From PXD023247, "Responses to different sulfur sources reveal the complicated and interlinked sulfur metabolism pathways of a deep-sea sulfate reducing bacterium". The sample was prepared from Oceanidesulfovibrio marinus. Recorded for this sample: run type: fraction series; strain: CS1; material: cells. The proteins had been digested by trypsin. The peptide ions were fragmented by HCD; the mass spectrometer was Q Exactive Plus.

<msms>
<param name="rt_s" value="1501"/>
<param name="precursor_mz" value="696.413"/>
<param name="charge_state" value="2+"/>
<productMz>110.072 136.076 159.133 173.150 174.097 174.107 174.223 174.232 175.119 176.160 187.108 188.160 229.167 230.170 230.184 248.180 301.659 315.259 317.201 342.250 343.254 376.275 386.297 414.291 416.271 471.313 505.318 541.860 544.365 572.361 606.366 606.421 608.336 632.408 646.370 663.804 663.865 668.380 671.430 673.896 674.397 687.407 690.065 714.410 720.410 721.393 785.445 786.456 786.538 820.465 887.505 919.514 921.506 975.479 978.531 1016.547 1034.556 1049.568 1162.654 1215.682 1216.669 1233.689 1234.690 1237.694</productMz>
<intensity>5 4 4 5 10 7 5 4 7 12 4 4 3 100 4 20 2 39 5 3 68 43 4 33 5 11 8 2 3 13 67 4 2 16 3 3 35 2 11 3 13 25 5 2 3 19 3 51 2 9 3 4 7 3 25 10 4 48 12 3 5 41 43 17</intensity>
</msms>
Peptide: [TMT6plex]-IAGTVDTEK[TMT6plex] [confident, 99%]
Mods: a TMT 6/10/11-plex tag on the N-terminus and a TMT 6/10/11-plex tag on K9 | Chemical formula: C55[13C]8H108N12[15N]2O20 | Calculated monoisotopic mass: 1390.8073 Da | Explained intensity: 64% | Bond coverage: 8 of 8 | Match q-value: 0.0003 | Measured neutral mass: 1390.811 Da | Residues the ladder does not order: none
Annotation:
376.275,y1
505.318,y2
606.366,y3
721.393,y4
820.465,y5
921.506,y6
978.531,y7
1049.568,y8
343.254,b1
414.291,b2
471.313,b3
572.361,b4
671.430,b5
786.456,b6
887.505,b7
1016.547,b8
315.259,a1
386.297,a2
544.365,a4
687.407,parent-H2O++
230.170,cleaved tag